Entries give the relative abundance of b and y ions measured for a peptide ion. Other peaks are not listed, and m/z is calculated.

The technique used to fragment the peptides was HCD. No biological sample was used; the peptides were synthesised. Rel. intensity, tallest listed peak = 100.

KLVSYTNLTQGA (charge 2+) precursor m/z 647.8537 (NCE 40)
m/z 147.076 (100) y2
m/z 242.186 (25) b2
m/z 275.135 (34) y3
m/z 341.255 (80) b3
m/z 346.703 (3) b6++
m/z 376.183 (8) y4
m/z 428.287 (27) b4
m/z 510.790 (5) b9++
m/z 591.350 (49) b5
m/z 603.330 (2) b11++
m/z 692.398 (29) b6
m/z 806.441 (92) b7
m/z 919.525 (24) b8
m/z 1020.572 (3) b9

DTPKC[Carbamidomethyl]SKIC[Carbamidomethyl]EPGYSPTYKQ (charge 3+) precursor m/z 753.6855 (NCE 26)
m/z 147.076 (78) y1
m/z 217.082 (35) b2
m/z 275.171 (61) y2
m/z 438.235 (14) y3
m/z 465.739 (8) b8++
m/z 520.756 (86) y9++
m/z 545.755 (6) b9++
m/z 602.260 (8) b5
m/z 610.276 (29) b10++
m/z 636.335 (51) y5
m/z 687.313 (10) b12++
m/z 689.292 (8) b6
m/z 721.835 (8) y12++
m/z 723.367 (35) y6
m/z 768.845 (16) b13++
m/z 812.361 (33) b14++
m/z 817.387 (10) b7
m/z 829.398 (12) y14++
m/z 886.430 (12) y7
m/z 909.413 (41) y15++
m/z 911.411 (31) b16++
m/z 930.471 (45) b8
m/z 943.452 (22) y8
m/z 973.461 (16) y16++
m/z 992.943 (29) b17++
m/z 1021.987 (51) y17++
m/z 1040.505 (100) y9
m/z 1056.990 (16) b18++
m/z 1169.547 (10) y10
m/z 1219.545 (20) b10
m/z 1329.578 (6) y11

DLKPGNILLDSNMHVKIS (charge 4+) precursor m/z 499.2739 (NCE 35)
m/z 106.050 (28) y1
m/z 110.071 (27) H immonium
m/z 219.134 (34) y2
m/z 229.118 (49) b2
m/z 292.182 (3) y5++
m/z 313.169 (8) b6++
m/z 347.229 (34) y3
m/z 357.213 (9) b3
m/z 357.702 (1) y6++
m/z 369.711 (5) b7++
m/z 381.866 (3) y10+++
m/z 414.723 (4) y7++
m/z 419.560 (3) y11+++
m/z 446.297 (14) y4
m/z 458.239 (34) y8++
m/z 511.287 (13) b5
m/z 515.753 (57) y9++
m/z 546.628 (4) y15+++
m/z 572.295 (82) y10++
m/z 583.356 (20) y5
m/z 583.824 (5) b11++
m/z 589.326 (13) y16+++
m/z 625.330 (100) b6
m/z 628.837 (20) y11++
m/z 630.349 (3) b17+++
m/z 714.397 (8) y6
m/z 738.414 (62) b7
m/z 819.438 (3) y15++
m/z 828.440 (4) y7
m/z 851.499 (4) b8
m/z 915.472 (8) y8
m/z 1030.499 (14) y9
m/z 1143.583 (3) y10

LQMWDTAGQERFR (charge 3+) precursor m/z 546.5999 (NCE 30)
m/z 175.119 (3) y1
m/z 242.150 (22) b2
m/z 373.190 (2) b3
m/z 396.709 (1) y6++
m/z 432.228 (2) y7++
m/z 478.288 (1) y3
m/z 482.752 (21) y8++
m/z 540.265 (15) y9++
m/z 633.305 (35) y10++
m/z 698.825 (100) y11++
m/z 762.854 (10) y12++

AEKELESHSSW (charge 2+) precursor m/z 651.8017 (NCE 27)
m/z 201.087 (20) b2
m/z 205.097 (36) y1
m/z 292.129 (34) y2
m/z 329.182 (13) b3
m/z 379.161 (13) y3
m/z 458.225 (32) b4
m/z 462.725 (22) b8++
m/z 506.241 (37) b9++
m/z 516.220 (19) y4
m/z 549.757 (47) b10++
m/z 551.762 (100) y9++
m/z 571.309 (22) b5
m/z 603.252 (46) y5
m/z 616.283 (22) y10++
m/z 700.351 (23) b6
m/z 732.295 (34) y6
m/z 787.383 (10) b7
m/z 845.379 (46) y7
m/z 924.442 (25) b8
m/z 974.421 (66) y8
m/z 1011.474 (27) b9
m/z 1098.506 (15) b10
m/z 1102.516 (31) y9

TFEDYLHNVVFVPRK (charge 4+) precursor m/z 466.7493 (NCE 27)
m/z 200.637 (7) y3++
m/z 249.123 (32) b2
m/z 250.171 (4) y4++
m/z 323.705 (8) y5++
m/z 373.240 (5) y6++
m/z 378.166 (2) b3
m/z 400.267 (100) y3
m/z 457.935 (2) y11+++
m/z 479.795 (2) y8++
m/z 496.277 (5) y12+++
m/z 499.335 (24) y4
m/z 510.725 (7) b8++
m/z 539.291 (21) y13+++
m/z 548.325 (19) y9++
m/z 560.259 (13) b9++
m/z 588.314 (21) y14+++
m/z 604.867 (11) y10++
m/z 609.793 (4) b10++
m/z 646.404 (99) y5
m/z 686.398 (11) y11++
m/z 743.912 (24) y12++
m/z 745.472 (19) y6
m/z 808.433 (9) y13++
m/z 844.540 (4) y7
m/z 958.583 (4) y8
m/z 1020.442 (4) b8
m/z 1119.510 (7) b9
m/z 1218.579 (6) b10

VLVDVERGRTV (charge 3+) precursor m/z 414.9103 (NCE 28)
m/z 213.160 (7) b2
m/z 294.682 (3) y5++
m/z 359.204 (2) y6++
m/z 408.738 (18) y7++
m/z 466.251 (27) y8++
m/z 515.786 (100) y9++
m/z 572.328 (59) y10++

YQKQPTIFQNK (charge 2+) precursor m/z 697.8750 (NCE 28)
m/z 147.113 (3) y1
m/z 261.156 (13) y2
m/z 292.129 (50) b2
m/z 389.214 (8) y3
m/z 420.224 (11) b3
m/z 536.283 (19) y4
m/z 548.283 (53) b4
m/z 552.314 (33) y9++
m/z 616.343 (5) y10++
m/z 649.367 (5) y5
m/z 750.414 (3) y6
m/z 847.467 (100) y7
m/z 859.467 (4) b7
m/z 975.526 (16) y8
m/z 1006.536 (3) b8
m/z 1103.621 (29) y9
m/z 1134.594 (2) b9
m/z 1248.637 (1) b10